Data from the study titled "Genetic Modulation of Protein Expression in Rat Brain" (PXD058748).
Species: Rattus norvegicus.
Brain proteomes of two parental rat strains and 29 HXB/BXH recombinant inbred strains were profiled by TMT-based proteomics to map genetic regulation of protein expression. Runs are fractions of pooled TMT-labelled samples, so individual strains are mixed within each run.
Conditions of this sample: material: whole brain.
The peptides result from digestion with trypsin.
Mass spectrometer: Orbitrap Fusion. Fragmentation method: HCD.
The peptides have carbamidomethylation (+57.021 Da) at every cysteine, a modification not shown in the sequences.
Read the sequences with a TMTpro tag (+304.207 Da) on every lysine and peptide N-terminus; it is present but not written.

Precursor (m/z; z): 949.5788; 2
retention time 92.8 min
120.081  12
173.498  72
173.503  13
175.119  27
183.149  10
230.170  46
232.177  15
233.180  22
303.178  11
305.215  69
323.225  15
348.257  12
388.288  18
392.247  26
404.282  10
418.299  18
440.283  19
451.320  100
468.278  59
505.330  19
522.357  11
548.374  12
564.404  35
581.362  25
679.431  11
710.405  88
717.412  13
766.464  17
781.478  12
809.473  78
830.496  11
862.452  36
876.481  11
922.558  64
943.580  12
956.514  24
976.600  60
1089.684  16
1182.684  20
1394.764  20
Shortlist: {"YLEVIPLSDIK": "99%"}
PTMs: only the fixed ones; Elemental formula: C77[13C]14H150N14[15N]4O24; Error: +0.5 ppm; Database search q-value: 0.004; Protein: Microtubule-actin crosslinking factor 1 (Macf1, M9MMM9); Species: Rattus norvegicus; Neutral mass: 1897.143 Da
Ions assigned: 305.215 = cleaved tag | 451.320 = y1 | 468.278 = b1 | 564.404 = y2 | 581.362 = b2 | 679.431 = y3 | 710.405 = b3 | 766.464 = y4 | 781.478 = a4 | 809.473 = b4 | 922.558 = b5 | 976.600 = y6 | 1089.684 = y7